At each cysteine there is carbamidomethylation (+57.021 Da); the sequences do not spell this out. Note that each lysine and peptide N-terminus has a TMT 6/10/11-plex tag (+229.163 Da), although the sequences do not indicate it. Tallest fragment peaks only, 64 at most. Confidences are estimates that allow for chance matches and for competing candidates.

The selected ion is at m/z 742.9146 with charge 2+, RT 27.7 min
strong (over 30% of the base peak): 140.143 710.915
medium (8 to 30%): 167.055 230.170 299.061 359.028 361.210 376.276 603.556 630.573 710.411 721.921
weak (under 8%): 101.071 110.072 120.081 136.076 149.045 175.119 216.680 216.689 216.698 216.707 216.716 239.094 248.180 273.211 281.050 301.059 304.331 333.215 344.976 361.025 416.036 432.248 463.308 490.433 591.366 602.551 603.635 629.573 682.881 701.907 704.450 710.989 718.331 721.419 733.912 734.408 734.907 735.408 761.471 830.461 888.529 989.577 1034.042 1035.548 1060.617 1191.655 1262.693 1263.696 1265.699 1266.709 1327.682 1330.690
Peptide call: MATTM[Oxidation]IQSK
Probability correct: 0.90
Modified residues: oxidation on M5
Calculated mass: 1483.8144 Da
Fragment ions:
376.276,y(1) +K
463.308,y(2) +S
591.366,y(3) +Q
704.450,y(4) +I
361.210,b(1) +M
432.248,b(2) +A
888.529,y(6)-CH4SO
989.577,y(7)-CH4SO
1060.617,y(8)-CH4SO
830.461,b(6)-CH4SO
333.215,a(1)
710.915,parent-CH4SO++
733.912,parent-H2O++
734.408,parent-NH3++
101.071,Imm-Q
230.170,intact tag
734.907,parent-NH3++ iso1
735.408,parent-NH3++ iso2

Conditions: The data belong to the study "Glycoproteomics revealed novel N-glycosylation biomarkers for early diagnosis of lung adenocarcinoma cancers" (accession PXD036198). The sample under study is from Homo sapiens. Sample details: material: blood plasma; extract: HILIC-enriched N-glycopeptides, deglycosylated with PNGase F; mixed groups: stage I lung adenocarcinoma and healthy controls. Digestion enzyme: trypsin. Acquisition details: instrument Q Exactive HF, fragmentation HCD.